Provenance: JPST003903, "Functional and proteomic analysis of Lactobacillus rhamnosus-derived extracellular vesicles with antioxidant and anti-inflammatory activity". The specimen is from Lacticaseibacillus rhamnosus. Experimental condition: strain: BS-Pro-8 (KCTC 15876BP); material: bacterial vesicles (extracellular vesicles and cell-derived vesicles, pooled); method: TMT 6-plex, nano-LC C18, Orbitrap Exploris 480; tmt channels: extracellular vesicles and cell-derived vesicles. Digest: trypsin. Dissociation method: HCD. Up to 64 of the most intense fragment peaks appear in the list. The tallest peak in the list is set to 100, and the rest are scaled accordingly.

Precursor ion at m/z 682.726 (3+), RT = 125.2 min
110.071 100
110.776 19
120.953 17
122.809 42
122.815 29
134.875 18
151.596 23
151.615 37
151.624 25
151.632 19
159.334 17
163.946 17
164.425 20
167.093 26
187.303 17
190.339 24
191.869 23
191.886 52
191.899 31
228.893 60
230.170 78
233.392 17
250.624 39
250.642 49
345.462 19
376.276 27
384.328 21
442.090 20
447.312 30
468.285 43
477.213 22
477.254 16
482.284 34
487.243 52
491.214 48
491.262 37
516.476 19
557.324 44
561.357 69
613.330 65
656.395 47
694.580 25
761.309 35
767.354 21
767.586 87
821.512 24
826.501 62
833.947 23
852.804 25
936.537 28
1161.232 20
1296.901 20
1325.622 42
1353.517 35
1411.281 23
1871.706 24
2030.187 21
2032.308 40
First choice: [TMT6plex]-ANAAVLGHFDFINAK[TMT6plex]
Confidence in the match: very high
Competing matches: none
Mods: a TMT 6/10/11-plex tag on the N-terminus and a TMT 6/10/11-plex tag on K15 | Calculated monoisotopic mass: 2045.1464 Da | Intensity explained: 31% | Cleavages seen: 9 of 14 | Species: Lacticaseibacillus rhamnosus
Peak annotations:
110.071 → immonium H
230.170 → intact tag
561.357 → y3
613.330 → b10²⁺
826.501 → b7
656.395 → b5
557.324 → b4
482.284 → b8²⁺
447.312 → y2
936.537 → y6
376.276 → y1
821.512 → y5